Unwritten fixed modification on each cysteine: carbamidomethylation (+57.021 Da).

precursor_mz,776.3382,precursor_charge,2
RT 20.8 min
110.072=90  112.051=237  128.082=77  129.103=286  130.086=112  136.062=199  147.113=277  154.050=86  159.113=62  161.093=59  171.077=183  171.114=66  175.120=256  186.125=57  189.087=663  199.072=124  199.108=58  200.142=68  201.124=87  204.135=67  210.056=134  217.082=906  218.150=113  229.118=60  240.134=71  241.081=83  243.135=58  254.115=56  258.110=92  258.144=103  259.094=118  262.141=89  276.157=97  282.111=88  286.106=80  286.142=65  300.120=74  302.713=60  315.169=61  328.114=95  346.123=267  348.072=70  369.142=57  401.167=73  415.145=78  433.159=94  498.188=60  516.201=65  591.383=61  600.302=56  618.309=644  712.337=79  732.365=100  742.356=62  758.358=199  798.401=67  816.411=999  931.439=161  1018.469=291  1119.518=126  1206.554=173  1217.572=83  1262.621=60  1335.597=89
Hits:
* SEESTSDPTPSSEAK (confidence 0.99)
Mods: none
Elemental formula: C61H98N16O31
Calculated mass: 1550.6584 Da
Explained intensity: 67%
Bonds covered: 9 of 14
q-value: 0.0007
Taxon: Caenorhabditis elegans
Precursor neutral mass: 1550.662 Da
Stretches of unproven order: S1-E2, P8-T9, P10-E13
Matched peaks: 129.103 (y1-H2O); 130.086 (y1-NH3); 147.113 (y1); 171.114 (internal-PT-CO); 189.087 (a2); 199.072 (b2-H2O); 199.108 (internal-PT); 200.142 (y2-H2O); 201.124 (y2-NH3); 217.082 (b2); 218.150 (y2); 241.081 (internal-EE-H2O); 259.094 (internal-EE); 282.111 (internal-SDP-H2O); 286.142 (internal-TPS); 300.120 (internal-SDP); 328.114 (b3-H2O); 346.123 (b3); 401.167 (internal-TSDP); 415.145 (b4-H2O); 433.159 (b4); 516.201 (b5-H2O); 600.302 (y6-H2O); 618.309 (y6); 798.401 (y8-H2O); 816.411 (y8); 931.439 (y9); 1018.469 (y10); 1119.518 (y11); 1206.554 (y12); 1335.597 (y13)

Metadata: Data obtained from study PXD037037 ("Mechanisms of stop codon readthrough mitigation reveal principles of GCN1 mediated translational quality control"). Species in the dataset: Caenorhabditis elegans and Homo sapiens. Proteolysis was carried out with trypsin. Precursors were fragmented using HCD; instrument: Q Exactive HF.